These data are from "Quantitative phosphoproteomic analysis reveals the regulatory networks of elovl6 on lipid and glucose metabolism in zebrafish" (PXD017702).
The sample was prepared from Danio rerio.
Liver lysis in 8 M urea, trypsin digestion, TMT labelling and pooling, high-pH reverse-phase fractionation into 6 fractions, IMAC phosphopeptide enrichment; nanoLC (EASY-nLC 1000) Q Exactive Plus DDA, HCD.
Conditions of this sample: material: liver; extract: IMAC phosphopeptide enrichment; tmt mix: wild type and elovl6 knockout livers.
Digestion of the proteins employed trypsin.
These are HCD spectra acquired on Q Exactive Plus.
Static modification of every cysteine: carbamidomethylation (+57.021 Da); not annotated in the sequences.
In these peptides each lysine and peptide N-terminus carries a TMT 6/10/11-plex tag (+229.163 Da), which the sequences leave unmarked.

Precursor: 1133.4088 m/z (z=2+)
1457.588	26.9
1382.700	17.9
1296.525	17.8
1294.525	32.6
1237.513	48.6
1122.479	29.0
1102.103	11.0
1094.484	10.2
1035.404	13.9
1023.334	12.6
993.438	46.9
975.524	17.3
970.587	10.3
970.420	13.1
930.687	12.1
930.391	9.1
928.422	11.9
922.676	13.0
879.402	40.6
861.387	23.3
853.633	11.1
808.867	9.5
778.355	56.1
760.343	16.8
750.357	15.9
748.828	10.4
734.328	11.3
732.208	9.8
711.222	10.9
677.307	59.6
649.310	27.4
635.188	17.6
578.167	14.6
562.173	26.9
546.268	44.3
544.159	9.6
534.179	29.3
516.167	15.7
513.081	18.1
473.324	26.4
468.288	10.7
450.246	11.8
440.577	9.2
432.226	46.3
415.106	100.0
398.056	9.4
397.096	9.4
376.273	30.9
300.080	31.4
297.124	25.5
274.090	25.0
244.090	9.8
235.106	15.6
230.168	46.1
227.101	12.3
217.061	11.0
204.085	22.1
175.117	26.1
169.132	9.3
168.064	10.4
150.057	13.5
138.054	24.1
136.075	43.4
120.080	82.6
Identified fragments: y1 +M 150.057 | y2 +F 297.124 | b2 +SD 432.226 | b3 +N 546.268 | b4 +M 677.307 | b5 +T 778.355 | b6 +T 879.402 | b7 +N 993.438 | b8 +E 1122.479 | b9 +D 1237.513 | b10 +G 1294.525 | b11 +Y 1457.588 | y6-H3PO4 711.222 | b5-H2O 760.343 | b6-H2O 861.387 | a4 649.310 | a5 750.357 | a8 1094.484 | internal NE 244.090 | internal DS(ph)D 398.056 | internal DS(ph)DD 513.081 | imm. F 120.080 | imm. Y 136.075 | intact tag 230.168
Best candidate: SDNMTTNEDGYDS(ph)DDFM
How sure: very strong, 98%
Error: +2.9 ppm
Share of listed intensity explained: 52%
Bond coverage: 12 of 16
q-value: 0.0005
Organism: Danio rerio
Observed mass: 2264.803 Da
Order not fixed by the main ion series: S1-D2, D12-D15